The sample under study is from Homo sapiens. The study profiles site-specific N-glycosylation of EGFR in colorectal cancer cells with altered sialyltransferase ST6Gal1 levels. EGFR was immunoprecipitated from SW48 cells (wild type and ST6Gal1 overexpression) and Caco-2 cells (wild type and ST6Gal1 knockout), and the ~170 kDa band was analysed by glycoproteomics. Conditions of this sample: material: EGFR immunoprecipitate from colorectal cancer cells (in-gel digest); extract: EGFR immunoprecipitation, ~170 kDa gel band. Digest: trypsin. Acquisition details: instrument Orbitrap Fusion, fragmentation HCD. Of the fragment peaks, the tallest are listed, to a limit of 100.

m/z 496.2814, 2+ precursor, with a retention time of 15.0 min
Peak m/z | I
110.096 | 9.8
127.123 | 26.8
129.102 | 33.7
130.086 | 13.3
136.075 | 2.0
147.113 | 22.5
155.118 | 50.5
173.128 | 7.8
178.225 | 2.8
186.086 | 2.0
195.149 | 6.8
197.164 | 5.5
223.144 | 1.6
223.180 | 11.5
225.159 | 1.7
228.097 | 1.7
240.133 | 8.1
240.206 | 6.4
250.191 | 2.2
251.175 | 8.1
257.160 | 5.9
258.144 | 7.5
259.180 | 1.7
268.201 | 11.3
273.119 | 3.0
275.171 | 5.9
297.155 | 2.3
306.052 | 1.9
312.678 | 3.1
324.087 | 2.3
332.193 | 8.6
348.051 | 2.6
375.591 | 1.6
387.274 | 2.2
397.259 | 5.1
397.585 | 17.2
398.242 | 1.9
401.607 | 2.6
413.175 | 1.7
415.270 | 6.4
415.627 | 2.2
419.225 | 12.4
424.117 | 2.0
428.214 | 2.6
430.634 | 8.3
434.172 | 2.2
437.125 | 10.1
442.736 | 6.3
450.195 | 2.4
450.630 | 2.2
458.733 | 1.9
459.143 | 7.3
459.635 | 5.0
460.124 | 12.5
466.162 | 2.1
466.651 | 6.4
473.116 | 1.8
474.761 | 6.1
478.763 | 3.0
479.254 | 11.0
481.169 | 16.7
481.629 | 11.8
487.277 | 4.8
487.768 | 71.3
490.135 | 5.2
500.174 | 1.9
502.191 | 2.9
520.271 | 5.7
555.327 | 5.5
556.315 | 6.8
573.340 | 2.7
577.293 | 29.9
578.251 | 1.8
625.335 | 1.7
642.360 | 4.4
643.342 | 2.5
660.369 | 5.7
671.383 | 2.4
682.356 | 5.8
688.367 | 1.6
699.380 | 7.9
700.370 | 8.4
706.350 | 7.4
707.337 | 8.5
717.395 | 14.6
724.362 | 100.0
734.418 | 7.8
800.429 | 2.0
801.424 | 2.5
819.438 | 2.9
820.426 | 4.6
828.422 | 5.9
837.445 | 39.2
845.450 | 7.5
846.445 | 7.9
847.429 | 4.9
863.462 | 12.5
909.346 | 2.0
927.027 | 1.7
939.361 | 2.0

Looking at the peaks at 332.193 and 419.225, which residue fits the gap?
Measured gap 87.032 versus residue mass 87.032: a match to serine (S).

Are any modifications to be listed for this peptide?
Yes, the peptide carries an acetaldehyde adduct on the N-terminus.

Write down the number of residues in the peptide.
9 residues.

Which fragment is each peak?
- 147.113: y1 +K
- 275.171: y2 +Q
- 332.193: y3 +G
- 419.225: y4 +S
- 520.271: y5 +T
- 577.293: y6 +G
- 724.362: y7 +F
- 837.445: y8 +L
- 155.118: b1 +(+26)-K
- 268.201: b2 +L
- 415.270: b3 +F
- 573.340: b5 +GT
- 660.369: b6 +S
- 717.395: b7 +G
- 845.450: b8 +Q
- 129.102: y1-H2O
- 130.086: y1-NH3
- 257.160: y2-H2O
- 258.144: y2-NH3
- 706.350: y7-H2O
- 707.337: y7-NH3
- 819.438: y8-H2O
- 820.426: y8-NH3
- 250.191: b2-H2O
- 251.175: b2-NH3
- 397.259: b3-H2O
- 398.242: b3-NH3
- 555.327: b5-H2O
- 556.315: b5-NH3
- 642.360: b6-H2O
- 643.342: b6-NH3
- 699.380: b7-H2O
- 700.370: b7-NH3
- 828.422: b8-NH3
- 127.123: a1
- 240.206: a2
- 387.274: a3
- 487.277: p-H2O 2+
- 487.768: p-NH3 2+
- 186.086: internal GQ
- 273.119: internal SGQ

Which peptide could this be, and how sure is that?
(+26)-KLFGTSGQK (prob. 0.90)

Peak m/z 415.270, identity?
The peak at m/z 415.270 is the ion b3, which here means the first 3 residues (KLF), charge 1+.

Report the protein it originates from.
Epidermal growth factor receptor (EGFR, P00533), residues 479 to 487.